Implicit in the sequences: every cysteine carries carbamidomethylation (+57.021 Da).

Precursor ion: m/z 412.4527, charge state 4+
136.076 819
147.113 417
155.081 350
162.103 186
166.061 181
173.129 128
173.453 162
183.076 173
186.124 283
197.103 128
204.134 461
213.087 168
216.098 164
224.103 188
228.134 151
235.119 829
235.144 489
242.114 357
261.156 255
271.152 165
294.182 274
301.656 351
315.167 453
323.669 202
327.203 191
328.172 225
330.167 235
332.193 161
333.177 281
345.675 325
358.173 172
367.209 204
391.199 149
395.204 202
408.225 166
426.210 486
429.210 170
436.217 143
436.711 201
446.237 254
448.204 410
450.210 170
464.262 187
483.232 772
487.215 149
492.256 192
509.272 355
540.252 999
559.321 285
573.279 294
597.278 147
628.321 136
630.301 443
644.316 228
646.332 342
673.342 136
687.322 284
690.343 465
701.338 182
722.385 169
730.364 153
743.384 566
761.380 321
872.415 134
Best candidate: GGGRPDFAQAGGKDEGK
Probability correct: 0.99
Formula: C68H107N23O25
Calculated monoisotopic mass: 1645.7808 Da
Intensity explained: 34%
Source protein: Alanine--tRNA ligase (alaS, Q8RFJ8)
Location: 834-850
Protein's organism: Fusobacterium nucleatum
Precursor neutral mass: 1645.782 Da
Fragment assignments:
147.113	y1
204.134	y2
333.177	y3
448.204	y4
690.343	y7
345.675	y7++
761.380	y8
328.172	b4
540.252	b6
687.322	b7
186.124	y2-H2O
315.167	y3-H2O
872.415	y9-NH3
436.217	y9-H2O++
436.711	y9-NH3++
271.152	GGR internal
358.173	GGKD internal
426.210	GRPD internal
Looks chimeric with: VYINANK (2+, m/z 411.23): y2 261.156, y3 332.193, y4 446.237, y5 559.321, y6 722.385

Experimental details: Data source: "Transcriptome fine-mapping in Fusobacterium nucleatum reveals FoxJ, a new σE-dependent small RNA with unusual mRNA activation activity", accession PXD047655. The sample was taken from Fusobacterium nucleatum subsp. nucleatum ATCC 23726. Experimental condition: strain: ATCC 23726; material: cells; genome: NZ_CP028109.1. Cleavage enzyme: trypsin. Fragmentation by HCD; spectra measured on Orbitrap Fusion.